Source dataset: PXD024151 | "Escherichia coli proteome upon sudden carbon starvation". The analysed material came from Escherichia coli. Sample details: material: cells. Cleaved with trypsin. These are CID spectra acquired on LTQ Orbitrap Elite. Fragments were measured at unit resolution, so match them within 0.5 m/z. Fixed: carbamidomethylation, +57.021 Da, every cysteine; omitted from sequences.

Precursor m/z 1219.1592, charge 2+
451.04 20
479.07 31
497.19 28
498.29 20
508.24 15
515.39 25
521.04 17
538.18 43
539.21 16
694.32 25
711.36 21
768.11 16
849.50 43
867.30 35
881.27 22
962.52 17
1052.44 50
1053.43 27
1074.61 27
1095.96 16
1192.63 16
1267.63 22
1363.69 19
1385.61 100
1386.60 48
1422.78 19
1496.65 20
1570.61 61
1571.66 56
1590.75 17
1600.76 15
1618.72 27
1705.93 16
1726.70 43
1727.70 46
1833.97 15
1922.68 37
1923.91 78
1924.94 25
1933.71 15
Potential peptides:
* EGQSLPVGVGQPTLKVDNLTVGGTA, probability 90%
Modified residues: none
Elemental formula: C105H177N29O37
Calculated mass: 2436.2860 Da
Precursor mass error: +7.3 ppm
Share of listed intensity explained: 64%
Cleavages seen: 8 of 24
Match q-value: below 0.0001
Organism: Escherichia coli
Stretches of unproven order: E1-L5, P6-V7, G10-Q11, P12-L14, K15-V16, N18-A25
Interpreted peaks: y11 (1074.61) | y14 (1385.61) | y16 (1570.61) | y18 (1726.70) | y20 (1922.68) | y20++ (962.52) | b5 (515.39) | b7 (711.36) | b8 (768.11) | b9 (867.30) | b11 (1052.44) | b14 (1363.69) | b16 (1590.75) | b17 (1705.93) | y15-NH3 (1496.65) | b5-H2O (497.19) | b7-NH3 (694.32) | b9-H2O (849.50) | b11 M+1 (1053.43) | y14 M+1 (1386.60) | y16 M+1 (1571.66) | y18 M+1 (1727.70)